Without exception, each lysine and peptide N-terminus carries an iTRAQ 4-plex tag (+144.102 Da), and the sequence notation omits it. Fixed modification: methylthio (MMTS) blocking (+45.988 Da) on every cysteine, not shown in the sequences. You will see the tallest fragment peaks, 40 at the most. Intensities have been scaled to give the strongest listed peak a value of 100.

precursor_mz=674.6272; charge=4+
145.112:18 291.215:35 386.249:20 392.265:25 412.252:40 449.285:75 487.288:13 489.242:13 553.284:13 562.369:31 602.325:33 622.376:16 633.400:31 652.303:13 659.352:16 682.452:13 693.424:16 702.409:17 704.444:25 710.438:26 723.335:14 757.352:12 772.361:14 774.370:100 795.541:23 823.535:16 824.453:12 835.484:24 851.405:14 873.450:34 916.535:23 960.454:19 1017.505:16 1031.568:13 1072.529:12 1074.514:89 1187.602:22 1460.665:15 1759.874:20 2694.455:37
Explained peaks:
622.376  b5-NH3
702.409  y6
710.438  b6
824.453  b15-NH3²⁺
916.535  y8
1031.568  y9
1759.874  y16
Ranking: {"AGRPLAIISTGPDRDDTILRTEAL": "fairly confident"}
PTMs: only the fixed ones
Formula: C113[13C]3H199N34[15N]O38
Precursor mass error: +0.4 ppm
Explained intensity: 12%
Taxon: Acidithiobacillus ferrooxidans
Measured neutral mass: 2694.480 Da
Stretches of unproven order: A1-A6, S9-D15, T17-I18, L19-L24

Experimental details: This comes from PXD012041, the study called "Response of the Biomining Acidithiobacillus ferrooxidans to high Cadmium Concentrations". The sample under study is from Acidithiobacillus ferrooxidans ATCC 53993. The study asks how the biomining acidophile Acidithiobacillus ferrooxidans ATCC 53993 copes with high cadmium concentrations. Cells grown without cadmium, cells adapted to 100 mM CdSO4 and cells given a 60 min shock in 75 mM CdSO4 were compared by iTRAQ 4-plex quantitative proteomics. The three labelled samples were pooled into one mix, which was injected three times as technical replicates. Sample details: strain: ATCC 53993; material: cells; itraq mix: control (114), adapted to 100 mM CdSO4 (115), 60 min shock in 75 mM CdSO4 (116). The peptides come from proteins digested with trypsin. Measured on TripleTOF 5600.